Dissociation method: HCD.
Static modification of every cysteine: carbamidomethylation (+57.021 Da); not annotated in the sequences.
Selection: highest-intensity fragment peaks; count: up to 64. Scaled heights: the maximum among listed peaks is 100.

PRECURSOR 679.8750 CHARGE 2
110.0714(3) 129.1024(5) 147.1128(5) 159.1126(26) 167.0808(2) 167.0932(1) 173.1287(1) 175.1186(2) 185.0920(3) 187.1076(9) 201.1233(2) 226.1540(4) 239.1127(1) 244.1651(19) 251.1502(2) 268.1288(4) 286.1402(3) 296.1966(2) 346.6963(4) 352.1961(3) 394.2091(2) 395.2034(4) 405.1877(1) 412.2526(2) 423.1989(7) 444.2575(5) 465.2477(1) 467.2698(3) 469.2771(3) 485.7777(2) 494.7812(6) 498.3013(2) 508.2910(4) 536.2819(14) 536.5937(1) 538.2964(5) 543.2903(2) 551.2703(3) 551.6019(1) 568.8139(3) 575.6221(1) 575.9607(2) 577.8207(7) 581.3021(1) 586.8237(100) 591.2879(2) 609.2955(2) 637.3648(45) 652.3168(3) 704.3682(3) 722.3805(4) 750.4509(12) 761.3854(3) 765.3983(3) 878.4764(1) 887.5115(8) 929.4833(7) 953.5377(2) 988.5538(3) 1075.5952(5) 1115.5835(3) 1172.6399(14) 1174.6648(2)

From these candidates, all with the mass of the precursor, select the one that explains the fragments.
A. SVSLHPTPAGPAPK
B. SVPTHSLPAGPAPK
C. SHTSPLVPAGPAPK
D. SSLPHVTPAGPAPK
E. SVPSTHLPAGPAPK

Answer: E (SVPSTHLPAGPAPK). The number of matched b and y ions is 10 for A, 14 for B, 7 for C, 7 for D and 18 for E.

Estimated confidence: 0.99
Peak identities:
147.1128 → y1 +K
244.1651 → y2 +P
412.2526 → y4 +PA
469.2771 → y5 +G
637.3648 → y7 +PA
750.4509 → y8 +L
887.5115 → y9 +H
444.2575 → y9++
988.5538 → y10 +T
494.7812 → y10++
1075.5952 → y11 +S
538.2964 → y11++
1172.6399 → y12 +P
586.8237 → y12++
187.1076 → b2 +SV
609.2955 → b6
722.3805 → b7 +L
1115.5835 → b12
129.1024 → y1-H2O
226.1540 → y2-H2O
485.7777 → y10-H2O++
577.8207 → y12-H2O++
591.2879 → b6-H2O
704.3682 → b7-H2O
929.4833 → b10-H2O
465.2477 → b10-H2O++
159.1126 → a2
581.3021 → a6
167.0808 → int. PS-H2O
185.0920 → int. PS
239.1127 → int. TH
251.1502 → int. HL
268.1288 → int. PST-H2O
286.1402 → int. PST
352.1961 → int. THL
394.2091 → int. PAGPA
423.1989 → int. PSTH
536.2819 → int. PSTHL
110.0714 → immonium H